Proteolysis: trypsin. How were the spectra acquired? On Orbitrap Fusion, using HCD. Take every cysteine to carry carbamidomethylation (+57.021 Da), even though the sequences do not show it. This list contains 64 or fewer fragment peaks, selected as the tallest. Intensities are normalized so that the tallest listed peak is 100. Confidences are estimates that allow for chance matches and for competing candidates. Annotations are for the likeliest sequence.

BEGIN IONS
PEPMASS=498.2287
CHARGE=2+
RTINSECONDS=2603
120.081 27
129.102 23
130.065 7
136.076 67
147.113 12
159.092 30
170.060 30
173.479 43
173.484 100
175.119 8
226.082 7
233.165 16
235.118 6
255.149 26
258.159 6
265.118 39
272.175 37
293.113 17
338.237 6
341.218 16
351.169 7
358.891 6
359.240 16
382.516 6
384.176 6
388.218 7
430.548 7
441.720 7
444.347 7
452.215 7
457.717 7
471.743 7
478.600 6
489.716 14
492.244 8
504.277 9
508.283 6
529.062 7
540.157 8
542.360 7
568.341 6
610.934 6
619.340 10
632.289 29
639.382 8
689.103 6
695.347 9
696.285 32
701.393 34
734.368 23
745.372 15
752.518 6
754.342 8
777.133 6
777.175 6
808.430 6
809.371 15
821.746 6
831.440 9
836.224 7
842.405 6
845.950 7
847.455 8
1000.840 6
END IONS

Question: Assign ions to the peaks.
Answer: y1 147.113, y3 351.169, y4 452.215, y6 696.285, y7 809.371, y1-H2O 129.102, y4-CH4SO 388.218, y6-CH4SO 632.289, y7-CH4SO 745.372, a2 272.175, p-NH3(2+) 489.716, imm. W 159.092

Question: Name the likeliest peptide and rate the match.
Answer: WLDETGM[+15.9949]K (prob. 99%)